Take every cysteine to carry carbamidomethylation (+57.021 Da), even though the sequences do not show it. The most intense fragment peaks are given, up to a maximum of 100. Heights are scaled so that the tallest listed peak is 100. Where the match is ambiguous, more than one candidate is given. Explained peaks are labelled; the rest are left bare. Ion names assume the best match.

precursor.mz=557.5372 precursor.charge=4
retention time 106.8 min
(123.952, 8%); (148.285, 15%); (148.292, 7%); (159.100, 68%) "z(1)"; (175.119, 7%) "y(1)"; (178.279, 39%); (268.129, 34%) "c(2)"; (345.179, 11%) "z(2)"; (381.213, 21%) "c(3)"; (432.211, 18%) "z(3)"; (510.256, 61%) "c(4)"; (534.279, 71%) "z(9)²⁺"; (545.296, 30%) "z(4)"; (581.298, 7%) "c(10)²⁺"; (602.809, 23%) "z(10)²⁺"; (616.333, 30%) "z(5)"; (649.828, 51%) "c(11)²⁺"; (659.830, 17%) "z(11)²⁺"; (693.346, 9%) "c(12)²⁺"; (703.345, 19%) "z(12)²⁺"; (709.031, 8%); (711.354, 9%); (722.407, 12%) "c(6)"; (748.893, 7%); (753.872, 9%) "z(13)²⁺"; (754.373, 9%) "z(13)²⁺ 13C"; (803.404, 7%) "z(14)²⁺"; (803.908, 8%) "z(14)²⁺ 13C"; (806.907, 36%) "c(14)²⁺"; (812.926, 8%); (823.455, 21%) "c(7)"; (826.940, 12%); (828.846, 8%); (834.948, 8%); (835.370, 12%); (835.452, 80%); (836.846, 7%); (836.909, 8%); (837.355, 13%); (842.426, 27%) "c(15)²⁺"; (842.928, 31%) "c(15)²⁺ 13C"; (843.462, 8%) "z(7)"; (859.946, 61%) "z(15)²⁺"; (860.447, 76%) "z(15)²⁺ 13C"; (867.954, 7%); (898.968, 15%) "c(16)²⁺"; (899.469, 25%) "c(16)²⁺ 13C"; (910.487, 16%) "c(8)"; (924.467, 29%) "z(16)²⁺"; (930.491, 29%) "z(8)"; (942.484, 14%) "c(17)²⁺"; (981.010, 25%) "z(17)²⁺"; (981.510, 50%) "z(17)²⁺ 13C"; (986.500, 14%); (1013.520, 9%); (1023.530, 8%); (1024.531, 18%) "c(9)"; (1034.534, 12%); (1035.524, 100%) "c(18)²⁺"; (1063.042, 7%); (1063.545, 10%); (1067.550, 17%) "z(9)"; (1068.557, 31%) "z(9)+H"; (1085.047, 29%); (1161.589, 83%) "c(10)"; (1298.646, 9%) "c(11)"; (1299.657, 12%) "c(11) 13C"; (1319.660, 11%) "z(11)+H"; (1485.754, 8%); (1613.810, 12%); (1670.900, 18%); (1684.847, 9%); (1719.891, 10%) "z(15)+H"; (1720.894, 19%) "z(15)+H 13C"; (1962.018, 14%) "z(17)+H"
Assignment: SYLELVTSNHHSVQALSWR (confidence 0.99)
Chemical formula: C99H151N29O30 | Bond coverage: 16 of 18 | Protein's organism: Mus musculus | Observed mass: 2226.120 Da | Residues the ladder does not order: S1-Y2, V13-Q14

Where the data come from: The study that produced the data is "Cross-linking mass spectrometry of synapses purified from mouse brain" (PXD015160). The sample analysed here came from Mus musculus. Experimental condition: material: hippocampal synaptosomes; treatment: DSSO cross-linking. Protein cleavage by trypsin. The instrument in this experiment was LTQ Orbitrap; ions were fragmented by ETD.